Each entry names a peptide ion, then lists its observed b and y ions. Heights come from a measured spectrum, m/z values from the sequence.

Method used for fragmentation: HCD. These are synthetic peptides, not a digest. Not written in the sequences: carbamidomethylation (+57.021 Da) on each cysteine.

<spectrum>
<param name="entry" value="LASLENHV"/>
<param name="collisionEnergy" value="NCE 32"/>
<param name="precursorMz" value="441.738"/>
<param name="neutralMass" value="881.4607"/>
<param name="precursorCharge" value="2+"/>
<mz_array>118.086 185.128 255.145 272.160 306.161 369.188 383.198 498.231 611.315 698.347 769.384</mz_array>
<intensity_array>110 649 699 120 20 380 30 390 260 999 539</intensity_array>
<ann>"y1" "b2" "y2" "b3" "y5^2+" "y3" "b7^2+" "y4" "y5" "y6" "y7"</ann>
</spectrum>

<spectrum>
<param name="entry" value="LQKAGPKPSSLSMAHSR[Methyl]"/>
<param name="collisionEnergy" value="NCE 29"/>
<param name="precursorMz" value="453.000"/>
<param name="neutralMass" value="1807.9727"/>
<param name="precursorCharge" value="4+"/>
<mz_array>189.135 207.116 242.150 242.635 276.167 308.155 351.671 362.850 408.213 413.226 441.282 451.729 456.907 480.586 484.263 495.245 497.788 498.303 511.945 523.284 543.772 565.970 597.846 615.303 684.856 702.335 720.375 723.451 815.419 902.451 989.483 1086.536</mz_array>
<intensity_array>310 370 460 230 280 120 250 440 110 699 40 120 130 539 859 260 110 180 40 999 879 200 140 450 130 789 290 50 60 130 160 130</intensity_array>
<ann>"y1" "y3^2+" "b2" "y4^2+" "y2" "y5^2+" "y6^2+" "y10^3+" "y7^2+" "y3" "b4" "y8^2+" "y13^3+" "y14^3+" "y4" "y9^2+" "b10^2+" "b5" "b15^3+" "y15^3+" "y10^2+" "y16^3+" "b12^2+" "y5" "y13^2+" "y6" "y14^2+" "b7" "y7" "y8" "y9" "y10"</ann>
</spectrum>

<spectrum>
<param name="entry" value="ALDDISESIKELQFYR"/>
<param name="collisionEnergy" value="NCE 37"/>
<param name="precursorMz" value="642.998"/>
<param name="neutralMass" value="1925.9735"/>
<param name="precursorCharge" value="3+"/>
<mz_array>175.119 185.128 300.155 338.182 415.182 485.251 492.269 528.266 548.811 592.327 613.309 656.848 657.843 700.364 726.393 756.906 814.420 855.436 871.933 928.475 983.531 1096.615 1183.647 1312.690 1314.679 1399.722 1512.806</mz_array>
<intensity_array>270 659 160 140 160 300 250 10 50 140 340 90 30 420 599 170 130 879 290 20 999 290 500 200 50 380 10</intensity_array>
<ann>"y1" "b2" "b3" "y2" "b4" "y3" "y7^2+" "b5" "y8^2+" "y9^2+" "y4" "y10^2+" "b12^2+" "y11^2+" "y5" "y12^2+" "y13^2+" "y6" "y14^2+" "y15^2+" "y7" "y8" "y9" "y10" "b12" "y11" "y12"</ann>
</spectrum>

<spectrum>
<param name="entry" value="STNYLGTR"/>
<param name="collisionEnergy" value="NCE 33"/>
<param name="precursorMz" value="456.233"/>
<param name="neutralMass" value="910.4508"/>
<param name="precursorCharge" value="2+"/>
<mz_array>175.119 189.087 276.167 303.130 333.188 446.272 466.193 609.336 723.378 824.426</mz_array>
<intensity_array>260 230 30 60 649 719 20 519 999 30</intensity_array>
<ann>"y1" "b2" "y2" "b3" "y3" "y4" "b4" "y5" "y6" "y7"</ann>
</spectrum>

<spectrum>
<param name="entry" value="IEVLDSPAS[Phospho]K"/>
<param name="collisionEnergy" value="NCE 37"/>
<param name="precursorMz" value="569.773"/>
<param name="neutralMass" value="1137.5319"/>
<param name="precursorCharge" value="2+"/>
<mz_array>147.113 243.134 314.111 342.202 482.201 569.233 684.260 797.344 896.412</mz_array>
<intensity_array>90 999 20 120 90 70 70 30 30</intensity_array>
<ann>"y1" "b2" "y2" "b3" "y4" "y5" "y6" "y7" "y8"</ann>
</spectrum>

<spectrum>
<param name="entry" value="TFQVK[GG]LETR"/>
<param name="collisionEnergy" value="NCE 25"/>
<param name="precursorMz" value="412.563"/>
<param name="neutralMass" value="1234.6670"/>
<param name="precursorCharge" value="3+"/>
<mz_array>175.119 249.123 259.650 276.167 359.698 377.182 380.719 405.209 430.253 476.250 494.283 518.293 567.817 718.388 760.431 859.500</mz_array>
<intensity_array>70 300 30 420 50 310 450 649 240 150 120 999 160 60 190 110</intensity_array>
<ann>"y1" "b2" "y4^2+" "y2" "b5^2+" "b3" "y5^2+" "y3" "y6^2+" "b4" "y7^2+" "y4" "y8^2+" "b5" "y5" "y6"</ann>
</spectrum>

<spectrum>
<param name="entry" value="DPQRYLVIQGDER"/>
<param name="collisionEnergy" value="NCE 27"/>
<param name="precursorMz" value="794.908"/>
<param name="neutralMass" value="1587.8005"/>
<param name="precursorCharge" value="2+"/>
<mz_array>304.162 737.394 1170.627 1285.654</mz_array>
<intensity_array>105 999 26 39</intensity_array>
<ann>"y2" "y12^2+" "b10" "b11"</ann>
</spectrum>

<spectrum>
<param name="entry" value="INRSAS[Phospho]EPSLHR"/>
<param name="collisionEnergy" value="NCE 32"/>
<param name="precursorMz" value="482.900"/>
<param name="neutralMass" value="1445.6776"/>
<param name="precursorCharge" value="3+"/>
<mz_array>156.593 175.119 213.135 228.134 256.651 305.177 312.178 384.235 425.262 471.267 512.294 542.305 609.347 667.304 738.389</mz_array>
<intensity_array>30 260 30 30 20 779 270 30 370 40 789 150 999 40 20</intensity_array>
<ann>"y2^2+" "y1" "y3^2+" "b2" "y4^2+" "y5^2+" "y2" "b3" "y3" "b4" "y4" "b5" "y5" "y11^2+" "y6"</ann>
</spectrum>

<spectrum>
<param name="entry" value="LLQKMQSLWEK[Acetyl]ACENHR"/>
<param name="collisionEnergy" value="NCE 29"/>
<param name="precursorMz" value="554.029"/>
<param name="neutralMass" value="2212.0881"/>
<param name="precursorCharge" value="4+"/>
<mz_array>175.119 227.175 312.178 358.151 393.669 426.221 478.722 543.243 555.263 620.294 636.283 662.981 692.825 700.675 715.294 736.341 786.331 800.370 829.460 865.891 929.938 956.437 1085.479</mz_array>
<intensity_array>160 420 60 80 80 170 380 410 160 280 999 270 60 579 470 460 579 160 150 589 270 300 170</intensity_array>
<ann>"y1" "b2" "y2" "y5^2+" "y6^2+" "y3" "y7^2+" "y8^2+" "y4" "y14^3+" "y9^2+" "y15^3+" "y10^2+" "y16^3+" "y5" "y11^2+" "y6" "y12^2+" "b7" "y13^2+" "y14^2+" "y7" "y8"</ann>
</spectrum>

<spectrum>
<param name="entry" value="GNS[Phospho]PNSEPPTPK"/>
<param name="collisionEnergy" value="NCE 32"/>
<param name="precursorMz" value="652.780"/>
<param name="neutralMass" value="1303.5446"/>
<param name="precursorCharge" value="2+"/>
<mz_array>147.113 172.072 244.166 339.070 345.213 442.266 483.748 539.319 755.393 766.240 869.436 966.489</mz_array>
<intensity_array>60 100 390 100 30 50 230 999 330 10 130 330</intensity_array>
<ann>"y1" "b2" "y2" "b3" "y3" "y4" "y9^2+" "y5" "y7" "b7" "y8" "y9"</ann>
</spectrum>

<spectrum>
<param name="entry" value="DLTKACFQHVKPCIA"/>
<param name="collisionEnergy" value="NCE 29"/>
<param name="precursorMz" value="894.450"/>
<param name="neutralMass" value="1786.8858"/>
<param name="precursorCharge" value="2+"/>
<mz_array>229.118 330.166 363.170 460.222 529.298 551.261 588.317 687.386 689.329 729.871 780.395 793.384 824.445 836.937 849.926 964.456 1101.515 1200.583 1259.602 1328.678 1330.640</mz_array>
<intensity_array>140 100 70 999 160 100 500 80 140 150 240 210 150 210 599 90 150 350 170 340 180</intensity_array>
<ann>"b2" "b3" "y3" "y4" "b5" "b9^2+" "y5" "y6" "b6" "y12^2+" "y13^2+" "b13^2+" "y7" "y14^2+" "b14^2+" "b8" "b9" "b10" "y10" "b11" "y11"</ann>
</spectrum>

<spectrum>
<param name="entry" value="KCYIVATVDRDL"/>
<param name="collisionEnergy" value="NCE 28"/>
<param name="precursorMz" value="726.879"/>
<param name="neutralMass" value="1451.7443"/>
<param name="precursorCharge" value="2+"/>
<mz_array>289.133 403.230 452.196 518.257 565.280 603.819 617.325 661.332 662.832 664.349 718.373 735.386 789.410 888.479 1001.563 1050.529 1164.626 1324.657</mz_array>
<intensity_array>346 192 154 77 230 38 115 230 38 230 730 115 884 999 423 38 653 384</intensity_array>
<ann>"b2" "y3" "b3" "y4" "b4" "b10^2+" "y5" "b11^2+" "y11^2+" "b5" "y6" "b6" "y7" "y8" "y9" "b9" "y10" "y11"</ann>
</spectrum>

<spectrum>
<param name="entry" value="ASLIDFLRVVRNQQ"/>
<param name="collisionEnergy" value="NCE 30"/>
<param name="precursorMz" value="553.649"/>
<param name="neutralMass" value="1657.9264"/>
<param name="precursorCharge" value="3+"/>
<mz_array>159.076 272.160 450.262 506.804 545.279 580.338 637.852 644.347 694.394 743.416 750.936 794.452</mz_array>
<intensity_array>100 30 20 20 20 230 809 10 999 30 659 280</intensity_array>
<ann>"b2" "b3" "y7^2+" "y8^2+" "y4" "y9^2+" "y10^2+" "y5" "y11^2+" "y6" "y12^2+" "y13^2+"</ann>
</spectrum>

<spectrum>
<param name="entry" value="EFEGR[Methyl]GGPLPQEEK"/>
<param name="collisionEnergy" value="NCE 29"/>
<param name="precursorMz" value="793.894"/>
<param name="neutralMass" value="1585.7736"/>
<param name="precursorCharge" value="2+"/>
<mz_array>147.113 276.155 277.118 405.198 479.243 533.257 591.317 630.309 633.299 655.839 656.320 720.841 729.373 747.342 897.468 954.489 957.479 1054.532 1182.590 1311.633 1440.675</mz_array>
<intensity_array>120 190 20 140 30 20 210 789 20 20 100 60 180 70 20 80 999 20 170 210 120</intensity_array>
<ann>"y1" "y2" "b2" "y3" "b9^2+" "y4" "y11^2+" "y5" "b5" "y12^2+" "b12^2+" "b13^2+" "y13^2+" "b7" "y8" "y9" "b9" "b10" "b11" "b12" "b13"</ann>
</spectrum>